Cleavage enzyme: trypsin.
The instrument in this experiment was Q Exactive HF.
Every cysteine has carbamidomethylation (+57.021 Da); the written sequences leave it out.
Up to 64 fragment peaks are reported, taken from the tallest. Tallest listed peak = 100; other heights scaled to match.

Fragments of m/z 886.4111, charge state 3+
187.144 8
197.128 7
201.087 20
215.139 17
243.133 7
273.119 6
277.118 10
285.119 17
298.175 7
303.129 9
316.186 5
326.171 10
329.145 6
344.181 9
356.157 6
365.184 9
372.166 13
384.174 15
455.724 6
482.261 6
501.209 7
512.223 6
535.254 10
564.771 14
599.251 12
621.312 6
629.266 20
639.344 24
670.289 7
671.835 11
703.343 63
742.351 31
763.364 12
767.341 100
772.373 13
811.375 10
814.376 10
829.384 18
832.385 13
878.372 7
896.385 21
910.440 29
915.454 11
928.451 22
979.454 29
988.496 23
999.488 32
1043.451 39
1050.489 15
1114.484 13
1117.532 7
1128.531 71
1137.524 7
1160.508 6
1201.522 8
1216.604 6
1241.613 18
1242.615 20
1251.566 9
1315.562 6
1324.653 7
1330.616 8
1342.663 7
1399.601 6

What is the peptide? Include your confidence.
AYHEQLSVAEITNSAFEPSSMM(ox)AK - high; alternatively AYHEQLSVAEITNSAFEPSSM(ox)MAK - very low

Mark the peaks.
187.144 (internal IT-CO), 197.128 (internal IT-H2O), 201.087 (internal AE), 215.139 (internal IT), 243.133 (internal EI), 273.119 (internal NSA), 277.118 (internal FE), 285.119 (internal TNS-H2O), 303.129 (internal TNS), 326.171 (internal EIT-H2O), 344.181 (internal EIT), 365.184 (y3), 372.166 (b3), 384.174 (y7^2+), 455.724 (b8-H2O^2+), 501.209 (b4), 564.771 (b10^2+), 621.312 (b11^2+), 629.266 (b5), 670.289 (y6), 671.835 (b12^2+), 703.343 (y7-CH4SO), 742.351 (b6), 763.364 (b14-H2O^2+), 767.341 (y7), 772.373 (b14^2+), 811.375 (b7-H2O), 829.384 (b7), 832.385 (y8-CH4SO), 878.372 (y8-H2O), 896.385 (y8), 910.440 (b8-H2O), 928.451 (b8), 979.454 (y9-CH4SO), 999.488 (b9), 1043.451 (y9), 1050.489 (y10-CH4SO), 1114.484 (y10), 1128.531 (b10), 1137.524 (y11-CH4SO), 1201.522 (y11), 1241.613 (b11), 1242.615 (b11 M+1), 1251.566 (y12-CH4SO), 1315.562 (y12), 1324.653 (b12-H2O), 1342.663 (b12)

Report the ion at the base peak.
The peak at m/z 767.341 is the ion y7, which here means the last 7 residues (PSSMMAK), charge 1+.

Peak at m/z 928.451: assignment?
The ion b8 accounts for m/z 928.451: the first 8 residues (AYHEQLSV), charge 1+.

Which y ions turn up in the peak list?
y3, y6, y7, y8, y9, y10, y11 and y12.

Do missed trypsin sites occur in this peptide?
Count: 0.